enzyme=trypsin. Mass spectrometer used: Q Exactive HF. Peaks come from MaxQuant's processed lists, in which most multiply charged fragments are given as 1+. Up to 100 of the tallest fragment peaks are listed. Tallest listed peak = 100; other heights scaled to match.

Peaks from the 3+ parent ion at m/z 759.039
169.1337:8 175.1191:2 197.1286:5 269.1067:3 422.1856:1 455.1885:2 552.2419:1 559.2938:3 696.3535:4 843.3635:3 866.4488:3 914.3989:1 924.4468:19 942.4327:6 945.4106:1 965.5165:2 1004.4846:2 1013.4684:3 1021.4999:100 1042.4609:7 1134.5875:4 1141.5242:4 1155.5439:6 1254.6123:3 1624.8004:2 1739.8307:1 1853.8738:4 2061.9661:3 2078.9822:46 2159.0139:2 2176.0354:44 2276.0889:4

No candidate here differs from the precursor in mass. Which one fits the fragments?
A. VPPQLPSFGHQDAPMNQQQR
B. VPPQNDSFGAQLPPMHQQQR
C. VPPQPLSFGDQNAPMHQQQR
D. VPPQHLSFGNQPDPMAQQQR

B.

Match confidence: secure
Assignments: 1021.4999 y8; 2078.9822 y18; 2176.0354 y19; 924.4468 y7; 169.1337 a2; 942.4327 b9; 197.1286 b2; 1141.5242 b11; 1853.8738 y16; 696.3535 y5; 1134.5875 y9; 559.2938 y4; 1254.6123 b12; 1013.4684 b10; 2061.9661 y18-17; 269.1067 int(MH); 1624.8004 y14; 2159.0139 y19-17; 455.1885 int(PQND); 175.1191 y1; 552.2419 int(PPQND); 1739.8307 y15